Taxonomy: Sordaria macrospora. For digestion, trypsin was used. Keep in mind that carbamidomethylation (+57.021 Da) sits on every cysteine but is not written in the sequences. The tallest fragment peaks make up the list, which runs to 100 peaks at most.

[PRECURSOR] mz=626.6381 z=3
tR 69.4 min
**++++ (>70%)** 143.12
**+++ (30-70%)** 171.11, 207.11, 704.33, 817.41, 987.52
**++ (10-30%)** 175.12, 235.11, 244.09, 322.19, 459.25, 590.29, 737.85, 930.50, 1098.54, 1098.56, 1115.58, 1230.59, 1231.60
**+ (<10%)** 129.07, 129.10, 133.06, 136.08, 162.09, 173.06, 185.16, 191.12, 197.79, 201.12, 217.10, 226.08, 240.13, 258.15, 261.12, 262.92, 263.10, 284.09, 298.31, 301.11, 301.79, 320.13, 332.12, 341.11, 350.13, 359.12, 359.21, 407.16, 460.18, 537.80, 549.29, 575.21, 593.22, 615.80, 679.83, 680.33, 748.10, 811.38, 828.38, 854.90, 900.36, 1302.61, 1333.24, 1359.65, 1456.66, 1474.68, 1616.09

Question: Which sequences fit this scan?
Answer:
1. GISFDGADQGLLNMHFR, confident

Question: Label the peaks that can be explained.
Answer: int GA = 129.07, a2 = 143.12, b2 = 171.11, int DG = 173.06, y1 = 175.12, int IS = 201.12, int SF-CO = 207.11, int SF-H2O = 217.10, int SF = 235.11, b3-H2O = 240.13, int DQ = 244.09, b3 = 258.15, int FD = 263.10, int DQG = 301.11, int FDG = 320.13, y2 = 322.19, int SFD-H2O = 332.12, int SFD = 350.13, int DGAD = 359.12, int SFDG = 407.16, y3 = 459.25, y4 = 590.29, y10 2+ = 615.80, y12 2+ = 679.83, y5 = 704.33, y6 = 817.41, y7 = 930.50, y8 = 987.52, y9-NH3 = 1098.56, y9 = 1115.58, y10 = 1230.59, y13-NH3 = 1456.66

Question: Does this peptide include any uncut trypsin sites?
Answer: No.